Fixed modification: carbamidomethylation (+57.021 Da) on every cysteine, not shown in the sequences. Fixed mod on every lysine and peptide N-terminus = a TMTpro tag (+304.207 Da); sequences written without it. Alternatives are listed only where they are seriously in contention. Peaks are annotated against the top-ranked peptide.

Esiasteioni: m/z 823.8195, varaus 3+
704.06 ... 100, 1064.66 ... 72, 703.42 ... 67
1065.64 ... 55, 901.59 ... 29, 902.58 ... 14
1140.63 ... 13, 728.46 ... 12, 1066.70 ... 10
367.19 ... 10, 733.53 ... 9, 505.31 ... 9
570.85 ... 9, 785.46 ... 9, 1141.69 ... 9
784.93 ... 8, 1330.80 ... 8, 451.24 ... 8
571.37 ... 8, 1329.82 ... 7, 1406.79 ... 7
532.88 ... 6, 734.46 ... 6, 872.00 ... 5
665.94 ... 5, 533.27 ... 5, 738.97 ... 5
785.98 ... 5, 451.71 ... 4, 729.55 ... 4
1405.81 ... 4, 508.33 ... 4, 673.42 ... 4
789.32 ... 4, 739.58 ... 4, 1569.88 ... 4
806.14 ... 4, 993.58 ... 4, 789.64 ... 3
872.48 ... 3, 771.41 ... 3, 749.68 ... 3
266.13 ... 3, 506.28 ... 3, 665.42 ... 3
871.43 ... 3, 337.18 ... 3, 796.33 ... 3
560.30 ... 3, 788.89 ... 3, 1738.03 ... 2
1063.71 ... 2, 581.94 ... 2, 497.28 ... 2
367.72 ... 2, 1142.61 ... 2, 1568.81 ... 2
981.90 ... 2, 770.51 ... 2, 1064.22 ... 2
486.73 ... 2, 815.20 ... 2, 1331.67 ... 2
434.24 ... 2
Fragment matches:
y5++	367.19
y2+	508.33
b3+	560.30
y10++	570.85
b12++	665.42
y13++	703.42
b5+	728.46
b5+ 13C	729.55
y5+	733.53
y5+ 13C	734.46
y14++	738.97
b14++	749.68
b15++	785.46
y17++	871.43
y7+	901.59
y7+ 13C	902.58
b8+	993.58
b9+	1064.66
b9+ 13C	1065.64
y10+	1140.63
y10+ 13C	1141.69
b12+	1329.82
y13+	1405.81
b15+	1568.81
Match: LAAPAPPAAPPAPAAPAPGAGK [90%]
Mods: only the fixed ones
Calculated mass: 2468.4401 Da
Mass error: -1.4 ppm
Cleavages seen: 9 of 21
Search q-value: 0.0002
Species: Streptomyces formicae
Precursor neutral mass: 2468.437 Da
Order taken from the database: L1-A3, P4-A5, P6-A8, P10-A12, P13-A14, P16-A17, P18-A20, G21-K22

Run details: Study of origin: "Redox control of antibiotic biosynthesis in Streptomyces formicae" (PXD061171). Taxonomy: Streptomyces formicae. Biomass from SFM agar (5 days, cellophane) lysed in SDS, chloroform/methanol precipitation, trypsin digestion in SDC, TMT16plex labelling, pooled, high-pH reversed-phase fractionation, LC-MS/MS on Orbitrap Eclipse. Sample details: material: whole-cell biomass; medium: SFM agar; time: 5 days growth. Digestion: trypsin. The instrument was Orbitrap Eclipse, and the fragmentation method was CID. Fragment masses are of low resolution, good to about 0.5 m/z.